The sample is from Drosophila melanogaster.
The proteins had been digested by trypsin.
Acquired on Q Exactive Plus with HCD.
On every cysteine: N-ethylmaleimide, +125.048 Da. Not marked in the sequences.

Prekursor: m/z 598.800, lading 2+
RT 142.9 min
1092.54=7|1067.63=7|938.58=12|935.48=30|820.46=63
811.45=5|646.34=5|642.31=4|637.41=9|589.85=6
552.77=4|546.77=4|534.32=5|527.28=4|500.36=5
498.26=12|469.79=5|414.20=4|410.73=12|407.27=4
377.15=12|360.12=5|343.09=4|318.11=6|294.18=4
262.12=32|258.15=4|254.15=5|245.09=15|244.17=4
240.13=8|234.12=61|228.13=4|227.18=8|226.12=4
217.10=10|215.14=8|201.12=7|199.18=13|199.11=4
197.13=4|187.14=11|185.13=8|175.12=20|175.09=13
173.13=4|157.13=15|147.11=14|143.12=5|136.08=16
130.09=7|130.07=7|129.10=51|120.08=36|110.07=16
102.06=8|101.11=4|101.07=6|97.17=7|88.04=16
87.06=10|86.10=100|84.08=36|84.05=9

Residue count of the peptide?
10 residues.

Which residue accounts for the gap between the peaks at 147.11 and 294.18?
The distance between the peaks is 147.07, which fits the residue mass of phenylalanine (F), 147.07.

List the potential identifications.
{"NFDPTSQLFK": 0.99}

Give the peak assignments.
immonium Q-NH3 84.05
immonium K-NH3 84.08
immonium L/I 86.10
a1+ 87.06
immonium D 88.04
immonium Q 101.07
immonium K 101.11
immonium F 120.08
y1-H2O+ 129.10
y1-NH3+ 130.09
y1+ 147.11
int(PT) 199.11
a2+ 234.12
b2-NH3+ 245.09
b2+ 262.12
y2+ 294.18
b3-NH3+ 360.12
b3+ 377.15
y3+ 407.27
y7++ 410.73
int(PTSQ) 414.20
int(PTSQL) 527.28
y7+ 820.46
y8+ 935.48

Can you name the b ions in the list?
b2 and b3.

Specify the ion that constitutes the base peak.
mz=86.10; ion=immonium L/I; description=the immonium ion of leucine or isoleucine

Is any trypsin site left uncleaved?
Missed cleavages: none.